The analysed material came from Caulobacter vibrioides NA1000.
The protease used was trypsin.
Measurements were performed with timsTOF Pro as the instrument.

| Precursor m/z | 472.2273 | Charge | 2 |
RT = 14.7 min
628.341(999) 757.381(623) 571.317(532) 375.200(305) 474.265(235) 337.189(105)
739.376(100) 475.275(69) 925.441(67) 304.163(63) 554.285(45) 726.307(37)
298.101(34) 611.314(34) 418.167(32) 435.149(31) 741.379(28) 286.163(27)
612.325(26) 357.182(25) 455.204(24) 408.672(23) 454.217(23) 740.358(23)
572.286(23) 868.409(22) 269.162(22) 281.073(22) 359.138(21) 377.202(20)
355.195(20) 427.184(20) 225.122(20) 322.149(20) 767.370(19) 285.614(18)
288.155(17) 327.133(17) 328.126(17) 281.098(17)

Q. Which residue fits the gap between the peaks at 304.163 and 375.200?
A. Difference 71.037, in line with alanine (A) (residue mass 71.037).

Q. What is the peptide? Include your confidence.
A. GEEGPVAER
Conf.: very strong, 99%

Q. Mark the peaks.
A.
- 628.341: y6
- 757.381: y7
- 571.317: y5
- 375.200: y3
- 474.265: y4
- 739.376: y7-18
- 304.163: y2
- 554.285: y5-17
- 298.101: b3-18
- 611.314: y6-17
- 286.163: y5^2+
- 357.182: y3-18
- 740.358: y7-17
- 868.409: y8-18

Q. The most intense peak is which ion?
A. m/z 628.341 = y6; the last 6 residues (GPVAER), charge 1+.

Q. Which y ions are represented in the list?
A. y2, y3, y4, y5, y6 and y7.

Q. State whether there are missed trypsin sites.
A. Count: 0.